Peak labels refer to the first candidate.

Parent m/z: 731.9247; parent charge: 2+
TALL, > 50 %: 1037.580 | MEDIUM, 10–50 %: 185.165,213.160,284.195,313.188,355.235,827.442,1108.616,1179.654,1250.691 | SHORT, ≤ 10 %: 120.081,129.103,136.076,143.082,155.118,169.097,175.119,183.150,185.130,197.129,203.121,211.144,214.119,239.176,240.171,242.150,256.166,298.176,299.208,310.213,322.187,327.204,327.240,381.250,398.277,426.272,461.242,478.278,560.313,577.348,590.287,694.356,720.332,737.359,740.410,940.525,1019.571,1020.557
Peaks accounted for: [(175.119, "y1"), (322.187, "y2"), (478.278, "y4"), (577.348, "y5"), (740.410, "y6"), (827.442, "y7"), (940.525, "y8"), (1037.580, "y9"), (1108.616, "y10"), (1179.654, "y11"), (1250.691, "y12"), (213.160, "b2"), (284.195, "b3"), (355.235, "b4"), (426.272, "b5"), (1019.571, "y9-H2O"), (1020.557, "y9-NH3"), (185.165, "a2"), (327.240, "a4"), (398.277, "a5"), (143.082, "int(AA)"), (169.097, "int(AP)"), (183.150, "int(PL-CO)"), (185.130, "int(IA)"), (211.144, "int(PL)"), (214.119, "int(AAA)"), (256.166, "int(IAA)"), (298.176, "int(PLS)"), (327.204, "int(IAAA)"), (461.242, "int(PLSY)"), (120.081, "F immonium"), (136.076, "Y immonium")]
Likeliest peptide: VIAAAPLSYVGVFR 0.99
PTMs: none | Molecular formula: C70H111N17O17 | Calculated mass: 1461.8344 Da | Precursor mass error: +0.3 ppm | Explained intensity: 89% | Cleavages seen: 11 of 13 | Precursor neutral mass: 1461.835 Da | Order taken from the database: V1-I2, G11-V12

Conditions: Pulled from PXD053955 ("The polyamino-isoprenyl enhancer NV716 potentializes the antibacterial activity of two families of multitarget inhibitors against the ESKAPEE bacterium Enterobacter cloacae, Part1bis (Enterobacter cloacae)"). The sample is from Enterobacter cloacae. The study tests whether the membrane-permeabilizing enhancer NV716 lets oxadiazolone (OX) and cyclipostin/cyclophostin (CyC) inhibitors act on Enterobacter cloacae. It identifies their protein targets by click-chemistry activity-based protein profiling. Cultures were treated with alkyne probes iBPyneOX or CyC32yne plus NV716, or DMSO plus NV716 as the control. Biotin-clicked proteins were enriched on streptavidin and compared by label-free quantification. Digest: trypsin. Instrument used: Q Exactive Plus. Where isotope peaks gave a fragment's charge, it was converted to its singly charged m/z.